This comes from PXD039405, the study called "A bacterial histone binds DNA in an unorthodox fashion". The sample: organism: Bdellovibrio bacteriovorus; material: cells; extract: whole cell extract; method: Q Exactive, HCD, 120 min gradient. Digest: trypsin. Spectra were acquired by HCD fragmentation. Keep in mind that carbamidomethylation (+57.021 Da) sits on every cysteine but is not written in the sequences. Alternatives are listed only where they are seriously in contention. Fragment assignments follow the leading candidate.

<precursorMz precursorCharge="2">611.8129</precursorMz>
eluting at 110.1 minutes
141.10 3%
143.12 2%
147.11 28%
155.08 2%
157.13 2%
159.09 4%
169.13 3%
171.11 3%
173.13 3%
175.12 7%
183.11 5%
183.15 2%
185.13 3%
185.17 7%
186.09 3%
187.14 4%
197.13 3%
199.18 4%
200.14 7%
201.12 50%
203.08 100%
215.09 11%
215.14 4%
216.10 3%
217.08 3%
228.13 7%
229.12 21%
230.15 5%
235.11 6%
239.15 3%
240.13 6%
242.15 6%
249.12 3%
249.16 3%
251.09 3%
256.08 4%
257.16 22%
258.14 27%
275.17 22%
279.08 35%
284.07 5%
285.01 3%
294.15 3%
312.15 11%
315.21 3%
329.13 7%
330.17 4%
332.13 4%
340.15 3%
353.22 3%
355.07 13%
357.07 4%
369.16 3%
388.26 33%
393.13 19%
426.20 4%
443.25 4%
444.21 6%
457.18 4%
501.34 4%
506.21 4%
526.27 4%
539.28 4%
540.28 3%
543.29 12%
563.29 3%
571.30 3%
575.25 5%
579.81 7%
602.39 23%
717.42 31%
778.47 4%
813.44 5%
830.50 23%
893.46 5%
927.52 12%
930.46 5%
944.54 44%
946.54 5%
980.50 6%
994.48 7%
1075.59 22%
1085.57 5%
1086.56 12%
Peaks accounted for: 147.11 y1, 187.14 TL-CO internal, 197.13 TL-H2O internal, 200.14 NL-CO internal, 201.12 LD-CO internal, 215.09 b2-CH4SO, 215.14 TL internal, 217.08 DT internal, 228.13 NL internal, 229.12 LD internal, 242.15 LQ internal, 251.09 a2, 257.16 y2-H2O, 258.14 y2-NH3, 275.17 y2, 279.08 b2, 312.15 LDT-H2O internal, 329.13 b3-CH4SO, 330.17 LDT internal, 388.26 y3, 393.13 b3, 443.25 LDTL internal, 444.21 NLDT internal, 501.34 y4, 506.21 b4, 602.39 y5, 717.42 y6, 830.50 y7, 927.52 y8-NH3, 930.46 b8-H2O, 944.54 y8, 1075.59 y9
Best hit: M[Oxidation]MNLDTLLQK
Assignment confidence: highly likely
Alternative assignments: MM[Oxidation]NLDTLLQK (less likely)
The site of the modification is ambiguous.
PTMs: oxidation on M1 | Formula: C51H91N13O17S2 | Precursor mass error: +1.2 ppm | Species: Bdellovibrio bacteriovorus | Order taken from the database: none